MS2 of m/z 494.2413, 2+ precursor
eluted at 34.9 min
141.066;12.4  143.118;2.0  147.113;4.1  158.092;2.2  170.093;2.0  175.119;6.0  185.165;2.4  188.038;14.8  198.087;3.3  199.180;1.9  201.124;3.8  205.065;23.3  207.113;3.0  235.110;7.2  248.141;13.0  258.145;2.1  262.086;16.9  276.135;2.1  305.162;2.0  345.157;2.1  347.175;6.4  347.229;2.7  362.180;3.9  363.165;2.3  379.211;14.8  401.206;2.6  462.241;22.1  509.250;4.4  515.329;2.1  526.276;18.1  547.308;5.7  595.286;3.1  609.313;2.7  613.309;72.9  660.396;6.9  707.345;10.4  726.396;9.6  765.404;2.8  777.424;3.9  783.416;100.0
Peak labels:
| m/z | ion |
|---|---|
| 783.416 | y7+ |
| 613.309 | y5+ |
| 205.065 | b2+ |
| 462.241 | parent-CH4SO++ |
| 526.276 | y4+ |
| 262.086 | b3+ |
| 379.211 | y3+ |
| 141.066 | b2-CH4SO+ |
| 726.396 | y6+ |
| 235.110 | internal-SF |
| 175.119 | y1+ |
| 509.250 | y4-NH3+ |
| 362.180 | y3-NH3+ |
| 201.124 | internal-IS |
| 198.087 | b3-CH4SO+ |
| 207.113 | internal-SF-CO |
| 765.404 | y7-H2O+ |
| 158.092 | y1-NH3+ |
| 258.145 | internal-GIS |
| 305.162 | y2-NH3+ |
Ranking:
- GM(ox)GISFGFR (prob. 0.99)
Modified residues: oxidation on M2
Chemical formula: C44H66N12O12S
Calculated mass: 986.4644 Da
Mass error: +3.7 ppm
Share of listed intensity explained: 78%
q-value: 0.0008
Protein match: Probable alpha,alpha-trehalose-phosphate synthase [UDP-forming] 7 (TPS7, Q9LMI0)
Taxon: Arabidopsis thaliana
Order taken from the database: G1-M2, G7-F8

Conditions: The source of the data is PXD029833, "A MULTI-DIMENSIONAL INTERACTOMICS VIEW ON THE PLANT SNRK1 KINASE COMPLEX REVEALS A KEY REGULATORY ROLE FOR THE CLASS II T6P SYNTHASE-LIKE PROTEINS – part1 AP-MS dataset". Sample origin: Arabidopsis thaliana. The digesting enzyme was trypsin.